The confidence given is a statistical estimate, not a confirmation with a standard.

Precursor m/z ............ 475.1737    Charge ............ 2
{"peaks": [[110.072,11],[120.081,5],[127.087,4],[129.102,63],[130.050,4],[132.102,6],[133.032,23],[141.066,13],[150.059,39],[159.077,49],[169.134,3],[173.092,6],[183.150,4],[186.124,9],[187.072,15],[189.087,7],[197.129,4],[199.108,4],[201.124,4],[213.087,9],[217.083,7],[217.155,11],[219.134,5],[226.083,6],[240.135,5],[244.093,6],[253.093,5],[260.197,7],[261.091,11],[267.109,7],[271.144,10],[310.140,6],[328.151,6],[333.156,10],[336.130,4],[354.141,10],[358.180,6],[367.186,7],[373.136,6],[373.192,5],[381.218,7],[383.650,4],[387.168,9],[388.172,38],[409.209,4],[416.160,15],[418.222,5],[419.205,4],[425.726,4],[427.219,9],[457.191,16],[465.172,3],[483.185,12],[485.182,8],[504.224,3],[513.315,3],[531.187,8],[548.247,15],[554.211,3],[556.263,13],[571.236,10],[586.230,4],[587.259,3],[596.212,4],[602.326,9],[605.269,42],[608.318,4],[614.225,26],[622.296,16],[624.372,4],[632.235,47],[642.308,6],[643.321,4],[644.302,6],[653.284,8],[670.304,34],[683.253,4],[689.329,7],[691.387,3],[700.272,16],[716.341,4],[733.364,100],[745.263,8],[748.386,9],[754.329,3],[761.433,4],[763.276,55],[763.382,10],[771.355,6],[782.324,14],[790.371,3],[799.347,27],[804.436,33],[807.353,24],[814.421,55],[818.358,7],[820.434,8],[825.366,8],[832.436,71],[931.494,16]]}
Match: DAMTDHEM (confident)
Calculated mass: 948.3317 Da | Intensity explained: 24% | Taxon: Homo sapiens | Order not fixed by the main ion series: D1-A2
Marked peaks: Imm-H at 110.072, y(1) at 150.059, a(2) at 159.077, b(2) at 187.072, y(2)-H2O at 261.091, b(6)(2+) at 336.130, int TDH at 354.141, y(6)-H2O(2+) at 373.136, y(3) at 416.160, int TDHE at 483.185, int MTDH at 485.182, y(4) at 531.187, y(5)-H2O at 614.225, y(5) at 632.235, y(6)-H2O at 745.263, y(6) at 763.276
Likely interfering peptide: RDFEGKVV, 2+, precursor 475.26. Ions: y(2) at 217.155, b(3) at 419.205, b(4) at 548.247, b(5) at 605.269, b(6) at 733.364, b(7) at 832.436

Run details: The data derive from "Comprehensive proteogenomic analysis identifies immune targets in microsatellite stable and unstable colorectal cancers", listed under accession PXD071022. Derived from Homo sapiens. Experimental condition: material: primary tumor tissue (large intestine); clinical group: colorectal adenocarcinoma; extract: HLA class I peptides (W6/32 immunoprecipitation). No protease was used to prepare these peptides. Instrument | Orbitrap Ascend.